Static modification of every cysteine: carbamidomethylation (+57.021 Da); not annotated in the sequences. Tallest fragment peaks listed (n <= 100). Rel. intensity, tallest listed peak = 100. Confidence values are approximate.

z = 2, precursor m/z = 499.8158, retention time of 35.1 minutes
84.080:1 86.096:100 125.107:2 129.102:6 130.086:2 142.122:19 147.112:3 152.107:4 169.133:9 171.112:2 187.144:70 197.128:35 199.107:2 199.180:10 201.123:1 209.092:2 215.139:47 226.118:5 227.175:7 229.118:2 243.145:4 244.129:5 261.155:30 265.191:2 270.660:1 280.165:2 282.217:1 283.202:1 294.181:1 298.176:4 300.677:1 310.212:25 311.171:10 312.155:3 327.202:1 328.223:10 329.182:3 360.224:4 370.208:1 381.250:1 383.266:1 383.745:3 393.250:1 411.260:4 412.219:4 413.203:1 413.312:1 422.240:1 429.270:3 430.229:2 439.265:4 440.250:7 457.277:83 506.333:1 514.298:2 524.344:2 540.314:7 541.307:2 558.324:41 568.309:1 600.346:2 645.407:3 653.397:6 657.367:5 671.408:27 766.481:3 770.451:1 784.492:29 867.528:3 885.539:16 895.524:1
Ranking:
- ITLLTPVNK | 50%
- LTLLTPVNK | 50%
The sequence fits with Ile and with Leu.
Labelled peaks (first sequence): [(84.080, "imm. K-NH3"), (86.096, "imm. L/I"), (129.102, "y1-H2O"), (130.086, "y1-NH3"), (147.112, "y1"), (171.112, "internal-TP-CO"), (187.144, "a2"), (197.128, "b2-H2O"), (199.107, "internal-TP"), (199.180, "internal-LL-CO"), (215.139, "b2"), (227.175, "internal-LL"), (243.145, "y2-H2O"), (244.129, "y2-NH3"), (261.155, "y2"), (270.660, "y5-H2O 2+"), (280.165, "internal-TPV-H2O"), (298.176, "internal-TPV"), (310.212, "b3-H2O"), (311.171, "internal-PVN"), (327.202, "y6-H2O 2+"), (328.223, "b3"), (360.224, "y3"), (383.745, "y7-H2O 2+"), (411.260, "internal-LTPV"), (412.219, "internal-TPVN"), (429.270, "internal-TLLT"), (439.265, "y4-H2O"), (440.250, "y4-NH3"), (457.277, "y4"), (524.344, "b5-H2O"), (540.314, "y5-H2O"), (558.324, "y5"), (653.397, "y6-H2O"), (671.408, "y6"), (766.481, "y7-H2O"), (784.492, "y7"), (867.528, "y8-H2O"), (885.539, "y8")]

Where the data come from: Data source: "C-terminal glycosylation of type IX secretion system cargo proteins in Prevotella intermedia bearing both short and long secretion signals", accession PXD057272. Sample origin: Prevotella intermedia ATCC 25611 = DSM 20706. The sample: strain: ATCC 25611; medium: brain-heart infusion and tryptic soy broth with hemin, vitamin K and cysteine; time: 24 h growth. Protease: trypsin. Spectrometer: Orbitrap Fusion Lumos.